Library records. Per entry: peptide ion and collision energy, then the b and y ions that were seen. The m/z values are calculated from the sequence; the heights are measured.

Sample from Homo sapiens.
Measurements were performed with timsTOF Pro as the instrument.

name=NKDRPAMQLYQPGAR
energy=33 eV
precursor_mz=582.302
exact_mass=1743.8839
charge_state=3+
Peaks
- 400.230: 79.9 (y4+)
- 471.235: 85.3 (b8++)
- 514.273: 72.5 (b4+)
- 527.777: 62.4 (b9++)
- 528.289: 57.7 (y5+)
- 616.316: 77.8 (y11++)
- 682.363: 45.0 (b6+)
- 691.352: 34.9 (y6+)
- 694.367: 58.4 (y12++)
- 751.880: 79.9 (y13++)
- 804.436: 43.6 (y7+)
- 813.404: 100.0 (b7+)
- 932.495: 16.8 (y8+)
- 941.462: 63.8 (b8+)
- 1054.546: 43.6 (b9+)
END

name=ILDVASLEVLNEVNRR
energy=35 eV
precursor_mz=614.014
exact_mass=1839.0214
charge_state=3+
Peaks
- 227.175: 50.0 (b2+)
- 342.202: 45.3 (b3+)
- 544.331: 29.1 (y4+)
- 564.810: 75.6 (y9++)
- 621.352: 15.1 (y10++)
- 664.868: 64.0 (y11++)
- 700.386: 61.0 (y12++)
- 749.920: 100.0 (y13++)
- 787.417: 36.6 (y6+)
- 807.434: 83.2 (y14++)
- 863.976: 64.6 (y15++)
- 900.501: 37.8 (y7+)
- 999.569: 37.8 (y8+)
- 1128.612: 40.7 (y9+)
END

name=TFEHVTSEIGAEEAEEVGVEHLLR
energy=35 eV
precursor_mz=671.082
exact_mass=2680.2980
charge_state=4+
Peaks
- 401.287: 82.1 (y3+)
- 412.243: 62.7 (y7++)
- 466.211: 71.6 (b8++)
- 515.225: 62.7 (b4+)
- 526.298: 46.3 (y9++)
- 538.346: 43.3 (y4+)
- 586.783: 78.4 (b11++)
- 590.820: 78.4 (y10++)
- 614.293: 14.2 (b5+)
- 626.338: 72.4 (y11++)
- 667.389: 53.7 (y5+)
- 690.859: 100.0 (y12++)
- 766.457: 38.1 (y6+)
- 802.373: 29.9 (b7+)
- 819.410: 63.4 (y15++)
- 823.478: 65.7 (y7+)
- 922.547: 35.1 (y8+)
- 931.416: 52.2 (b8+)
- 1044.500: 23.1 (b9+)
- 1051.589: 29.9 (y9+)
- 1101.521: 45.5 (b10+)
END

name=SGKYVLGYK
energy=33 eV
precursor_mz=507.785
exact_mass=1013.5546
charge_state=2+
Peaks
- 273.156: 28.0 (b3+)
- 310.176: 32.2 (y2+)
- 367.198: 44.7 (y3+)
- 436.219: 33.3 (b4+)
- 480.282: 56.8 (y4+)
- 535.287: 34.8 (b5+)
- 579.350: 78.0 (y5+)
- 648.372: 35.2 (b6+)
- 705.393: 20.8 (b7+)
- 742.413: 100.0 (y6+)
- 868.456: 21.2 (b8+)
- 870.508: 31.1 (y7+)
- 927.530: 15.9 (y8+)
END

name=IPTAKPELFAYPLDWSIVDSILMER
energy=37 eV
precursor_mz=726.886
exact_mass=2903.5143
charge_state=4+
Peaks
- 435.202: 100.0 (y3+)
- 511.324: 38.6 (b5+)
- 548.286: 46.2 (y4+)
- 661.370: 68.9 (y5+)
- 737.419: 40.3 (b7+)
- 748.402: 54.6 (y6+)
- 863.429: 10.9 (y7+)
- 962.498: 42.0 (y8+)
- 1075.582: 7.6 (y9+)
- 1162.614: 37.8 (y10+)
- 1231.672: 58.8 (b11+)
END

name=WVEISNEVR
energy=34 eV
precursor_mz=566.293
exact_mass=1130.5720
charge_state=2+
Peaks
- 274.187: 100.0 (y2+)
- 517.273: 43.1 (y4+)
- 604.305: 76.1 (y5+)
- 717.389: 64.2 (y6+)
- 846.432: 99.1 (y7+)
- 945.500: 24.8 (y8+)
END

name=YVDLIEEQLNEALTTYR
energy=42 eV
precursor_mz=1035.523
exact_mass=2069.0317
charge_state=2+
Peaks
- 378.166: 100.0 (b3+)
- 439.230: 41.7 (y3+)
- 491.250: 99.2 (b4+)
- 540.278: 62.1 (y4+)
- 604.334: 34.8 (b5+)
- 653.362: 50.8 (y5+)
- 724.399: 57.6 (y6+)
- 733.377: 66.7 (b6+)
- 853.441: 9.1 (y7+)
- 862.419: 31.1 (b7+)
- 967.484: 47.7 (y8+)
- 1103.562: 9.1 (b9+)
- 1208.627: 6.8 (y10+)
- 1217.605: 19.7 (b10+)
- 1346.647: 9.9 (b11+)
- 1466.712: 32.6 (y12+)
END

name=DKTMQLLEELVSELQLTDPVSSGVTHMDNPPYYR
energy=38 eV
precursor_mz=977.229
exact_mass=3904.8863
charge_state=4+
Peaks
- 544.768: 100.0 (b9++)
- 650.844: 42.4 (b11++)
- 694.361: 71.5 (b12++)
- 695.351: 79.5 (y5+)
- 717.360: 62.9 (b6+)
- 758.882: 69.5 (b13++)
- 812.365: 96.0 (y14++)
- 815.424: 55.6 (b14++)
- 879.453: 59.6 (b15++)
- 910.425: 55.0 (y16++)
- 935.995: 68.9 (b16++)
- 959.487: 39.7 (b8+)
- 967.939: 63.6 (y17++)
- 1018.463: 71.5 (y18++)
- 1055.462: 33.8 (y8+)
- 1075.005: 41.7 (y19++)
- 1139.034: 61.6 (y20++)
- 1303.613: 54.3 (y23++)
END

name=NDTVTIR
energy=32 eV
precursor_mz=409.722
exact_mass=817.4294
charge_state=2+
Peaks
- 288.203: 21.3 (y2+)
- 389.251: 79.8 (y3+)
- 488.319: 95.8 (y4+)
- 589.367: 100.0 (y5+)
- 704.394: 95.8 (y6+)
END

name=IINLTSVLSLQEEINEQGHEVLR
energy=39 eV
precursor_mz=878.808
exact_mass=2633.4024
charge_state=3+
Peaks
- 341.218: 86.1 (b3+)
- 454.302: 60.9 (b4+)
- 555.350: 100.0 (b5+)
- 710.394: 12.2 (y6+)
- 741.451: 52.2 (b7+)
- 847.429: 40.0 (y14++)
- 854.535: 29.6 (b8+)
- 890.945: 68.7 (y15++)
- 947.487: 64.4 (y16++)
- 997.021: 49.6 (y17++)
- 1040.537: 72.2 (y18++)
- 1081.538: 21.7 (y9+)
- 1091.061: 73.0 (y19++)
- 1147.603: 50.4 (y20++)
- 1204.624: 52.2 (y21++)
END

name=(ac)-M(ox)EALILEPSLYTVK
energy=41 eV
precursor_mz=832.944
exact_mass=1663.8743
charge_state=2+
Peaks
- 319.096: 100.0 (b2+)
- 347.229: 63.5 (y3+)
- 390.133: 86.8 (b3+)
- 503.217: 83.8 (b4+)
- 510.292: 50.9 (y4+)
- 616.301: 65.3 (b5+)
- 623.376: 29.3 (y5+)
- 710.408: 35.3 (y6+)
- 729.385: 38.9 (b6+)
- 807.461: 65.9 (y7+)
- 936.504: 37.7 (y8+)
- 1049.588: 67.1 (y9+)
- 1162.672: 21.6 (y10+)
- 1275.756: 33.5 (y11+)
END